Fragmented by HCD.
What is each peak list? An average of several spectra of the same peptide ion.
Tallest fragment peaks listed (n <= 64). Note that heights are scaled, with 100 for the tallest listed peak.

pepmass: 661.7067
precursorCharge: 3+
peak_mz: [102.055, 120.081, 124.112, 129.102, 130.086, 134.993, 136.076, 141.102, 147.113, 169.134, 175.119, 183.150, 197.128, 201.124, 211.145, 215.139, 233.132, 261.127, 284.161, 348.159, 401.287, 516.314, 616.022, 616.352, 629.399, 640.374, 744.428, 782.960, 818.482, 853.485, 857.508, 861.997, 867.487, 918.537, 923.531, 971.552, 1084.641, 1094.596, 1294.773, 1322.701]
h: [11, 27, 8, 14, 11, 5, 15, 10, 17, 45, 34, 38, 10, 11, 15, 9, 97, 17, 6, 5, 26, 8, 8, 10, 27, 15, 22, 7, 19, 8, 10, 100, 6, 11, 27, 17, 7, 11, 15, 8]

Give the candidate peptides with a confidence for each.
M[+15.9949]ISANRPIINLDLDLLR (prob. 0.99)

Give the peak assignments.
{"y_1": 175.119, "int PI-CO": 183.150, "b_2-CH4SO": 197.128, "int IS": 201.124, "int PI": 211.145, "a_2": 233.132, "b_2": 261.127, "b_3-CH4SO": 284.161, "b_3": 348.159, "y_3": 401.287, "y_4": 516.314, "y_5": 629.399, "precursor-CH4SO³⁺": 640.374, "y_6": 744.428, "y_13²⁺": 782.960, "y_14²⁺": 818.482, "y_15-NH3²⁺": 853.485, "y_7": 857.508, "y_15²⁺": 861.997, "y_16²⁺": 918.537, "y_8": 971.552, "y_9": 1084.641, "y_11": 1294.773}

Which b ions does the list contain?
b2 and b3.

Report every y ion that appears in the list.
y1, y3, y4, y5, y6, y7, y8, y9, y11, y13, y14, y15 and y16.